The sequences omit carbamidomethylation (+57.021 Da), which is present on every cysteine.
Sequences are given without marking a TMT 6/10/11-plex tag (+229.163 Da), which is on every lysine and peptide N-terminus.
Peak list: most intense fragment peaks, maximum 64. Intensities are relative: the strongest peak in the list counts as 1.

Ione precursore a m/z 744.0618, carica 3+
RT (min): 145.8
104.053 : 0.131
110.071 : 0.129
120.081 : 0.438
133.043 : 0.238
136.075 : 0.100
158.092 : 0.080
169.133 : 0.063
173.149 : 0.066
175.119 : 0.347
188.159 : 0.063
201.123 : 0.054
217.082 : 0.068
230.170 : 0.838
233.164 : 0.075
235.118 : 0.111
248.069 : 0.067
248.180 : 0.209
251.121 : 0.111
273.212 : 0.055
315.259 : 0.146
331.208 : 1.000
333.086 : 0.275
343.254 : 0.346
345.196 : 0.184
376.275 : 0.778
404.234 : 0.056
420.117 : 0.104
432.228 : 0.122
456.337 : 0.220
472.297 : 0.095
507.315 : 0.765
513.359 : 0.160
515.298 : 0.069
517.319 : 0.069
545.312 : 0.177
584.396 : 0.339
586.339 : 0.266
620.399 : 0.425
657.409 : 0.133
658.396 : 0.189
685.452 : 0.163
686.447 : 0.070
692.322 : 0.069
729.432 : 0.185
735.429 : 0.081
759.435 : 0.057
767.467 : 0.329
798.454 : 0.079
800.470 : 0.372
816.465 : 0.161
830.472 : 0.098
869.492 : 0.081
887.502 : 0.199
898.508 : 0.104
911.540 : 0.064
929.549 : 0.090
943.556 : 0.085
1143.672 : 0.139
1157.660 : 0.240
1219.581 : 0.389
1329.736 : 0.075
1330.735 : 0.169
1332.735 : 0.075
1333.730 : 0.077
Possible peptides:
1) IIGATDSCGDLMFLMK 0.99
Elemental formula: C92[13C]8H166N20[15N]2O28S3 | Monoisotopic mass: 2229.1613 Da | Mass error: +1.0 ppm | Explained intensity: 54% | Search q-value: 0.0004 | Organism: Mus musculus
Interpreted peaks:
imm(M): 104.053
imm(F): 120.081
imm(C(cam)): 133.043
TD internal: 217.082
intact tag: 230.170
SC internal: 248.069
a1: 315.259
CGD internal: 333.086
b1: 343.254
y1: 376.275
DSCG internal: 420.117
b2: 456.337
y2: 507.315
b3: 513.359
b4: 584.396
y3: 620.399
y4: 767.467
b6: 800.470
b7-H2O: 869.492
b7: 887.502
y5: 898.508
b10: 1219.581
Further peaks fit a co-eluting peptide: DSLLASLLDGVR/2 at m/z 744.43, with y1 175.119, y3 331.208, b2 432.228, b3 545.312, b4 658.396, b5 729.432, y7 759.435, b6 816.465, y8 830.472, b7 929.549, y9 943.556, y11 1143.672, b9 1157.660

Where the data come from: Biological source: Mus musculus. Experimental condition: material: primary lung fibroblasts; tmt channels: control, hypoosmotic, hyperosmotic, low temperature, high temperature (duplicates) mixed in one run. The sample was digested using trypsin. Mass spectrometer: Q Exactive. Fragmentation method: HCD.